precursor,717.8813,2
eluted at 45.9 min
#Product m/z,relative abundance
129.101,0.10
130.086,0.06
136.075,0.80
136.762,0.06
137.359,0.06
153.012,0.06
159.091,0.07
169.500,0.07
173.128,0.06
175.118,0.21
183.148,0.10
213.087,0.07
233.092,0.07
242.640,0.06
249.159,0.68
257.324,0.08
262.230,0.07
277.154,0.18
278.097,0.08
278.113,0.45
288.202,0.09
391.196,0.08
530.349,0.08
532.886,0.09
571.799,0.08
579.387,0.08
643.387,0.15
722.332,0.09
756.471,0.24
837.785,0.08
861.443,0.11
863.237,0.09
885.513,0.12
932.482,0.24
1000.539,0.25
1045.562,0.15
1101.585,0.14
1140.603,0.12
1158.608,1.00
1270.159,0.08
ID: YLGTDELNQILR (99%)
Monoisotopic mass: 1433.7514 Da; Share of listed intensity explained: 59%; Cleavages seen: 8 of 11; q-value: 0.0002; Protein match: Signal recognition particle receptor FtsY (ftsY, A5F9Y8); Protein's organism: Flavobacterium johnsoniae; Neutral mass: 1433.748 Da
Peak assignments: y1 = 175.118, y2 = 288.202, y5 = 643.387, y6 = 756.471, y7 = 885.513, y8 = 1000.539, y9 = 1101.585, y10 = 1158.608, b2 = 277.154, y10-H2O = 1140.603, a2 = 249.159, Y immonium = 136.075
Likely also present: YNIIAWSQELAK, 2+, precursor 718.38. Ions: b2 = 278.113, b3 = 391.196, y7 = 861.443, y8 = 932.482, y9 = 1045.562

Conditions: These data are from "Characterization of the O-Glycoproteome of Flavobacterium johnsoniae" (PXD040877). Organism: Flavobacterium johnsoniae UW101. Experimental condition: strain: UW101; extract: SDS-PAGE gel bands, trypsin digest. Enzyme: trypsin. Instrument of acquisition: Orbitrap Fusion Lumos.